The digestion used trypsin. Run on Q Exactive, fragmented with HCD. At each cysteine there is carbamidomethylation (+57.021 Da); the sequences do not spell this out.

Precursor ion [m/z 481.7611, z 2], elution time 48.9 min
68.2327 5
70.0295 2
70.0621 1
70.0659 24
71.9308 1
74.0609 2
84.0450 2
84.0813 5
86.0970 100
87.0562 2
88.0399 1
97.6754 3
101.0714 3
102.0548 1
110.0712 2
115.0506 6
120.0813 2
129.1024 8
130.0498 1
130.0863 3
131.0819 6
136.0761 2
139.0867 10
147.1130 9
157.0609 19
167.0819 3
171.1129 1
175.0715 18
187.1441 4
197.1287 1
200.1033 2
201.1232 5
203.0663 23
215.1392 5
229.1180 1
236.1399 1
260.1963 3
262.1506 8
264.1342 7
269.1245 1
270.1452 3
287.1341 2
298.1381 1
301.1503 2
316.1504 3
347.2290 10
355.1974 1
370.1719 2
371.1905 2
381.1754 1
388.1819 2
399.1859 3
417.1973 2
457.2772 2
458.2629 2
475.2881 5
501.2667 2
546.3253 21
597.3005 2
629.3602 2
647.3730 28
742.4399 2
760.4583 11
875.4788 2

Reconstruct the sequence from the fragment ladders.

Precursor neutral mass is 961.508 Da (m/z 481.7611, charge state 2+).

y ladder, starting at 19.018 for water plus a proton, read from the C-terminus:
y1 147.1130: +128.0952 = K
y2 260.1963: +113.0833 = L/I
y3 347.2290: +87.0327 = S
y4 475.2881: +128.0591 = Q
y5 546.3253: +71.0372 = A
y6 647.3730: +101.0477 = T
y7 760.4583: +113.0853 = L/I
y8 875.4788: +115.0205 = D
From the final y ion to the full peptide (MH+): 87.04 = S

Series: b; read from: N-terminus; start: a proton (1.007):
b2 203.0663: +202.0590 = tentatively A + M, or D + S, order unknown
b3 316.1504: +113.0841 = L/I
b4 417.1973: +101.0469 = T

The spectrum is assigned to SDLTAQSLK, calculated mass 961.508 Da. Telling L from I takes more than these masses.

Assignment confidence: 0.99
Assignments: y1 at 147.1130, y2 at 260.1963, y3 at 347.2290, y4 at 475.2881, y5 at 546.3253, y6 at 647.3730, y7 at 760.4583, y8 at 875.4788, b2 at 203.0663, b3 at 316.1504, b4 at 417.1973, y1-H2O at 129.1024, y1-NH3 at 130.0863, y4-H2O at 457.2772, y4-NH3 at 458.2629, y6-H2O at 629.3602, y7-H2O at 742.4399, b3-H2O at 298.1381, b4-H2O at 399.1859, a2 at 175.0715, int. LT-CO at 187.1441, int. LT-H2O at 197.1287, int. AQ at 200.1033, int. SL at 201.1232, int. LT at 215.1392, int. DL at 229.1180, int. AQS-H2O at 269.1245, int. AQS at 287.1341, int. TAQ at 301.1503, int. TAQS at 388.1819, imm T at 74.0609, imm Q-NH3 at 84.0450, imm K-NH3 at 84.0813, imm L/I at 86.0970, imm D at 88.0399, imm Q at 101.0714